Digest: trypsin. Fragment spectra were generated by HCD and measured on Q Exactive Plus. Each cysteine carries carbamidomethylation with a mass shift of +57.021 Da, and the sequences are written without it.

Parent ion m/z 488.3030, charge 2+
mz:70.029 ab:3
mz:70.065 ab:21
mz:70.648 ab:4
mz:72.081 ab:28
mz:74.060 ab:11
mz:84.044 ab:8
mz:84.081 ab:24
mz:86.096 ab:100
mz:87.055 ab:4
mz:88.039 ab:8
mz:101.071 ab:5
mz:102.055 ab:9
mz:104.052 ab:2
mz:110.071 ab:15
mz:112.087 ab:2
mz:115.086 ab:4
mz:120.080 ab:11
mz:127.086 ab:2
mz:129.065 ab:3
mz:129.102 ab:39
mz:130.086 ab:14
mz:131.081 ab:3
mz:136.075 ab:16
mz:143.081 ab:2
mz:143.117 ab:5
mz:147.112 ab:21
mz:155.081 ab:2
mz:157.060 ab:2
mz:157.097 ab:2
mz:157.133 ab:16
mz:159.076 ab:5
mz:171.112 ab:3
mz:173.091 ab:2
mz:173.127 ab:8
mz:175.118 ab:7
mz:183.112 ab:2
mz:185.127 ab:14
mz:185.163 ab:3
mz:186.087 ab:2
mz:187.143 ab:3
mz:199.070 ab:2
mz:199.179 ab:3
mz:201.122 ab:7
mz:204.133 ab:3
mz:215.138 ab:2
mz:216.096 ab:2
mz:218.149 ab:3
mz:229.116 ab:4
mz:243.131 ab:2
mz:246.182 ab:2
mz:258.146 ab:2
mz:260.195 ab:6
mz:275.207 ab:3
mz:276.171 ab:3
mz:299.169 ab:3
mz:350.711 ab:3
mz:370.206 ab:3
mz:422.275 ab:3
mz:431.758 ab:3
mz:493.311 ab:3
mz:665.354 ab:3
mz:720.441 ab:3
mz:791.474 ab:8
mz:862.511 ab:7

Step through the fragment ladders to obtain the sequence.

Charge 2+ and m/z 488.3030 put the neutral mass of the precursor at 974.591 Da.

Reading from the C-terminal end, the y series starts at water plus a proton (19.018):
y1 147.112: +128.094 = K
y2 275.207: +128.095 = K
y3 422.275: +147.068 = F
y4 493.311: +71.036 = A
y6 720.441: +227.130 = possibly A + R, or L/I + N, or Q + V (order not shown)
y7 791.474: +71.033 = A
y8 862.511: +71.037 = A
Last y -> MH+ (whole peptide): 113.09 = L/I

b fragments, read from the N-terminus, starting with one proton (1.007):
b2 185.127: +184.120 = possibly A + L/I (order not shown)
b4 370.206: +185.079 = possibly A + N, or G + Q (order not shown)

Joining the ladders at b 370.206 and y 720.441: 114.04 = N
Joining the ladders at b 370.206 and y 493.311: 113.09 = L/I

So the match is IAANLAFKK, and its mass works out to 974.591 Da. The ladders do not distinguish L from I.

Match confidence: 0.99
Fragment ions: immonium K-NH3 = 84.081, immonium L/I = 86.096, immonium N = 87.055, int(AA-CO) = 115.086, immonium F = 120.080, y(1)-H2O = 129.102, y(1)-NH3 = 130.086, int(AA) = 143.081, y(1) = 147.112, a(2) = 157.133, b(2) = 185.127, int(AN) = 186.087, y(2) = 275.207, int(FK) = 276.171, int(ANL) = 299.169, b(4) = 370.206, y(3) = 422.275, y(8) 2+ = 431.758, y(4) = 493.311, y(6) = 720.441, y(7) = 791.474, y(8) = 862.511